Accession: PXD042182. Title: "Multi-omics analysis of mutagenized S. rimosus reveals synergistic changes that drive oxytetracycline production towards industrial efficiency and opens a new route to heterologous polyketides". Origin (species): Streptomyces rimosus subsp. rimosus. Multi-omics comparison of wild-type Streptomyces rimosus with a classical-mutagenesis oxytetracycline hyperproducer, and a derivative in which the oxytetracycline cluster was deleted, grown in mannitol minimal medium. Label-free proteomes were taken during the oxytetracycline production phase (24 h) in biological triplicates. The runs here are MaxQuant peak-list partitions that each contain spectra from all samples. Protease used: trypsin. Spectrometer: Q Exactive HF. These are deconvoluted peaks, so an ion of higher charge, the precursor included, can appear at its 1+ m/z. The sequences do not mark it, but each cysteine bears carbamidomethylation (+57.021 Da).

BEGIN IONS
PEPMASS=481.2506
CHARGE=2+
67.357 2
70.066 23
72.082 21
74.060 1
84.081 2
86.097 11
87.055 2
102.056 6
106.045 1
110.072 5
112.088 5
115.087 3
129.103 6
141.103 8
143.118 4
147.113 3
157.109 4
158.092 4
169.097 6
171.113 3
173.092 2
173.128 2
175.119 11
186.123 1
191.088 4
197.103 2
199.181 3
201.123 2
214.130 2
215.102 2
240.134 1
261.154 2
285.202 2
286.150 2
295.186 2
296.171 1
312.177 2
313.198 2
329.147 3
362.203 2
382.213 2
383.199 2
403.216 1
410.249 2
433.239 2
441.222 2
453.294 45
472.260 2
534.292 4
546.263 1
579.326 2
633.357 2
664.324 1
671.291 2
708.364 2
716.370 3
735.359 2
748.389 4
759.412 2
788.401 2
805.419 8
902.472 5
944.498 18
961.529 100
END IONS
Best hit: GGVDVTATNK (0.90)
Mods: none
Elemental formula: C39H68N12O16
Mass error: -1.0 ppm
Matched intensity: 14%
Bonds covered: 7 of 9
Protein match: TQXA domain-containing protein (SRIMR7_26685, A0ABY3Z6I0)
Taxon: Streptomyces rimosus
Peak labels: 147.113 (y1), 261.154 (y2), 362.203 (y3), 433.239 (y4), 534.292 (y5), 633.357 (y6), 748.389 (y7), 329.147 (b4), 129.103 (y1-H2O), 87.055 (a2), 186.123 (a3), 72.082 (immonium V), 74.060 (immonium T), 84.081 (immonium K-NH3)